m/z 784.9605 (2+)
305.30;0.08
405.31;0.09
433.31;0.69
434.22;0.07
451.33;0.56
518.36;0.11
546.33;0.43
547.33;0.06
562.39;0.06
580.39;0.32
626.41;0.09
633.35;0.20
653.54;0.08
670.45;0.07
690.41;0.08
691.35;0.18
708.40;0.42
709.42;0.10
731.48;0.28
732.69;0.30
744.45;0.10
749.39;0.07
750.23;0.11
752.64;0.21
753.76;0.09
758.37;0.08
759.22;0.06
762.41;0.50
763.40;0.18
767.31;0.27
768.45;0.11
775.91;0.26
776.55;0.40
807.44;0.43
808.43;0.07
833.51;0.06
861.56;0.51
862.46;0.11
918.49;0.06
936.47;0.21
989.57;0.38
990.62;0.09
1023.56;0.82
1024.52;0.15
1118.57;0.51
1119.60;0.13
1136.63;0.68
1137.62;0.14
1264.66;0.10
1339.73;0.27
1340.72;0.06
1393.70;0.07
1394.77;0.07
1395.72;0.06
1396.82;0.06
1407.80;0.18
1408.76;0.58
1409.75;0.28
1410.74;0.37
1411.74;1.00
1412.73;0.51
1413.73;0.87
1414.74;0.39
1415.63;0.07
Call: (tmtpro)-QISEVQEK(tmtpro)
Match confidence: high
Share of listed intensity explained: 53%
Backbone bonds with an ion: 7 of 7
Measured neutral mass: 1567.906 Da
Residues the ladder does not order: none
Identified fragments: 1023.56 -> y6; 433.31 -> b1; 1136.63 -> y7; 451.33 -> y1; 861.56 -> b5; 1118.57 -> b7; 762.41 -> b4; 546.33 -> b2; 807.44 -> y4; 708.40 -> y3; 989.57 -> b6; 580.39 -> y2; 775.91 -> p-H2O 2+; 936.47 -> y5; 633.35 -> b3; 763.40 -> b4 13C; 691.35 -> y3-NH3; 1024.52 -> y6 13C; 1137.62 -> y7 13C; 518.36 -> a2; 862.46 -> b5 13C; 744.45 -> b4-H2O; 709.42 -> y3 13C; 990.62 -> b6 13C; 405.31 -> a1; 690.41 -> y3-H2O; 808.43 -> y4 13C; 918.49 -> y5-H2O; 562.39 -> y2-H2O; 547.33 -> b2 13C; 833.51 -> a5

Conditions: Sample: Homo sapiens. Sample details: strain: HEK293; material: streptavidin pulldown of cell lysate; extract: biotinylated proteins (BASU proximity labelling, streptavidin enrichment); mixed conditions: ZIKV sfRNA-BoxB or control RNA motif, Zika virus or mock infection. Proteolysis: trypsin. The fragmentation method was CID, and the measurements were made on Q Exactive HF. Fragment tolerance: 0.5 m/z.